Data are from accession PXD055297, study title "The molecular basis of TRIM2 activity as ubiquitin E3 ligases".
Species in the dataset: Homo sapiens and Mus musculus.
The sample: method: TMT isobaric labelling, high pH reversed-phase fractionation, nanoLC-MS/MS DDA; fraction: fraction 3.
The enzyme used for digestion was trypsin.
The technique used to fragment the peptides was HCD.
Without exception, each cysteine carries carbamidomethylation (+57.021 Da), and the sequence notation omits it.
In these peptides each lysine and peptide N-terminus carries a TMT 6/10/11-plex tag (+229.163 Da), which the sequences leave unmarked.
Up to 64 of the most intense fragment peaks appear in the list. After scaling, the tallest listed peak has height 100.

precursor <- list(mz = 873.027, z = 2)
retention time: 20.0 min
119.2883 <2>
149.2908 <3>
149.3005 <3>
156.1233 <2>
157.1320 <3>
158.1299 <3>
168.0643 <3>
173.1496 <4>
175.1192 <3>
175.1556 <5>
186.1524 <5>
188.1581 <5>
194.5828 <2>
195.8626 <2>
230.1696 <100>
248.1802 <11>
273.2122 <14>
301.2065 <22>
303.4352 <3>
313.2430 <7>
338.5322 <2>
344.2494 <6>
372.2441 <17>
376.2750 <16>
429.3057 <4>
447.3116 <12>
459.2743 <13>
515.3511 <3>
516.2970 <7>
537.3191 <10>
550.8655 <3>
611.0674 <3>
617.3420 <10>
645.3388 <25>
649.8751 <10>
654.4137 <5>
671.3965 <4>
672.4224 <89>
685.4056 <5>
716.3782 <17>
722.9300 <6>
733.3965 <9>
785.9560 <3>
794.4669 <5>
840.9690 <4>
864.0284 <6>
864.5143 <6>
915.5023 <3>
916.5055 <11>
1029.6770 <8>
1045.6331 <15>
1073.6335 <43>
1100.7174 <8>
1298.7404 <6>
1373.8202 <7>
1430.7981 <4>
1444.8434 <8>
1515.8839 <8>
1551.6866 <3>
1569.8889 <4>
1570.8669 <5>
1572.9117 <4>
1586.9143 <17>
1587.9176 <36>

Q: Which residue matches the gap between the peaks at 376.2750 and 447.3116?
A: It works out to 71.0366, which fits alanine (A) (residue mass 71.0371).

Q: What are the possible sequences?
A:
1. AASGEAKPQAK - 0.99

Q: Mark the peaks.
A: 230.1696 -> whole tag; 672.4224 -> y4; 1073.6335 -> b7; 645.3388 -> b5; 301.2065 -> b1; 716.3782 -> b6; 372.2441 -> b2; 376.2750 -> y1; 1045.6331 -> a7; 273.2122 -> a1; 459.2743 -> b3; 447.3116 -> y2; 537.3191 -> b7++; 617.3420 -> a5; 649.8751 -> b9++; 1100.7174 -> y6; 1444.8434 -> y10; 1029.6770 -> y5; 516.2970 -> b4; 1373.8202 -> y9; 864.0284 -> precursor-H2O++; 864.5143 -> precursor-NH3++; 1298.7404 -> b9; 722.9300 -> y10++; 344.2494 -> a2; 654.4137 -> y4-H2O; 550.8655 -> y6++; 515.3511 -> y5++

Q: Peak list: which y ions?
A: y1, y2, y4, y5, y6, y9 and y10.